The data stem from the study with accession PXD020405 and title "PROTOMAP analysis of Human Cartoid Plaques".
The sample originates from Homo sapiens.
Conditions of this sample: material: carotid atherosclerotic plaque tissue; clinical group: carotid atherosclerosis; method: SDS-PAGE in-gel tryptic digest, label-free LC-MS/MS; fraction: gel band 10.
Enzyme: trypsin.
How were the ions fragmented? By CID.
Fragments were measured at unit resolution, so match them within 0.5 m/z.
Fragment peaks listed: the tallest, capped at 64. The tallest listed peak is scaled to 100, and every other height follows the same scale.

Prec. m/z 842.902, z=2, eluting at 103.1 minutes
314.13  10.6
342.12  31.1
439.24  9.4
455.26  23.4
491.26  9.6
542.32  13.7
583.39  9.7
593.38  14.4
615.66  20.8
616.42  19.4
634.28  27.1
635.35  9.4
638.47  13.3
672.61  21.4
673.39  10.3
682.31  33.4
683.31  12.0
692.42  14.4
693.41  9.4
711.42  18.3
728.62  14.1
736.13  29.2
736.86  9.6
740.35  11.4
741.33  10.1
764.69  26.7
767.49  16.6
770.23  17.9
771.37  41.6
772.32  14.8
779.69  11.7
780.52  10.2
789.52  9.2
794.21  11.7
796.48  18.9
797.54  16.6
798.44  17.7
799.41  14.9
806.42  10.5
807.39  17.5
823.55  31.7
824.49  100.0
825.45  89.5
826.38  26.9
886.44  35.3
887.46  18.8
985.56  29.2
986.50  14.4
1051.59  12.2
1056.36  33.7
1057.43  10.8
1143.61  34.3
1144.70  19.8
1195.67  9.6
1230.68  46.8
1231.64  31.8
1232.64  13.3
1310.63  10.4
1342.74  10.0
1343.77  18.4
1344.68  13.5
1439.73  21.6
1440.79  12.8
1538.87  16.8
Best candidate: (+27.99)-EALLSSAVDHGSDEVK
P(correct): 90%
Chemical formula: C70H113N19O29
Explained intensity: 48%
Backbone bonds with an ion: 13 of 15
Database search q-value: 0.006
Source protein: T-complex protein 1 subunit beta (CCT2, P78371)
Measured neutral mass: 1683.789 Da
Order taken from the database: A2-L3, G11-S12
Assigned peaks:
a3+	314.13
b3+	342.12
b4+	455.26
b5+	542.32
y6+	634.28
y6+ M+1	635.35
b7-H2O+	682.31
b7-H2O+ M+1	683.31
y15++	764.69
y7+	771.37
y7+ M+1	772.32
y8+	886.44
y8+ M+1	887.46
y9+	985.56
y9+ M+1	986.50
b10+	1051.59
y10+	1056.36
y10+ M+1	1057.43
y11+	1143.61
y11+ M+1	1144.70
b12+	1195.67
y12+	1230.68
y12+ M+1	1231.64
b13+	1310.63
y13+	1343.77
y13+ M+1	1344.68
b14+	1439.73
b14+ M+1	1440.79
b15+	1538.87